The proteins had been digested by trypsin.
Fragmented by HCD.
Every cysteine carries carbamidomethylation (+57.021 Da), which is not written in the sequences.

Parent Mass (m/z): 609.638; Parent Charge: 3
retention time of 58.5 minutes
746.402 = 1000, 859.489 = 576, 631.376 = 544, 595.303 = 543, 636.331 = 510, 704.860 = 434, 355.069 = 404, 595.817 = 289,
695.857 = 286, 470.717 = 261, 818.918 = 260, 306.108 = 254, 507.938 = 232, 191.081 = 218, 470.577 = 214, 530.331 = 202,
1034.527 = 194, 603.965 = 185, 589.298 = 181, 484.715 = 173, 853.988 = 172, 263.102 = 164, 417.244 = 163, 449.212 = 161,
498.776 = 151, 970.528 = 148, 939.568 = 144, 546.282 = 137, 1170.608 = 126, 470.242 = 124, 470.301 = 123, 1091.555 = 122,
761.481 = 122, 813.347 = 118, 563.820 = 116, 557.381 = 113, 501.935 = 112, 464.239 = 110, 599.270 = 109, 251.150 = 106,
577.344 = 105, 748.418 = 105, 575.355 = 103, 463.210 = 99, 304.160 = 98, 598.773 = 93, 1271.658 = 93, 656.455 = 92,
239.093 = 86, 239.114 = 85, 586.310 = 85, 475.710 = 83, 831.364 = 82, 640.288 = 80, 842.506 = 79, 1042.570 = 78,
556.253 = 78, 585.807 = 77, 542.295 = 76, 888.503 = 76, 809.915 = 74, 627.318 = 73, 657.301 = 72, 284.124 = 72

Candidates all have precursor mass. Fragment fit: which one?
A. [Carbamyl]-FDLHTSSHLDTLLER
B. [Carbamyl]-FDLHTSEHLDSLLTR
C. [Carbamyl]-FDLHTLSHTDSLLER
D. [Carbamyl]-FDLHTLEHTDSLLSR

A, namely [Carbamyl]-FDLHTSSHLDTLLER.

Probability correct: 99%
Fragment assignments: 191.081 b1, 239.114 HT internal, 251.150 LH internal, 304.160 y2, 306.108 b2, 417.244 y3, 470.242 y12^3+, 475.710 b8-H2O^2+, 484.715 b8^2+, 498.776 y8^2+, 507.938 y13^3+, 530.331 y4, 542.295 y9^2+, 546.282 y14^3+, 556.253 b4, 585.807 y10^2+, 586.310 y10^2+ M+1, 598.773 b10^2+, 599.270 b10^2+ M+1, 603.965 parent-NH3^3+, 631.376 y5, 636.331 y11^2+, 640.288 b11-H2O^2+, 657.301 b5, 695.857 y12-H2O^2+, 704.860 y12^2+, 746.402 y6, 809.915 y14-H2O^2+, 813.347 b7-H2O, 818.918 y14^2+, 831.364 b7, 859.489 y7, 1170.608 y10, 1271.658 y11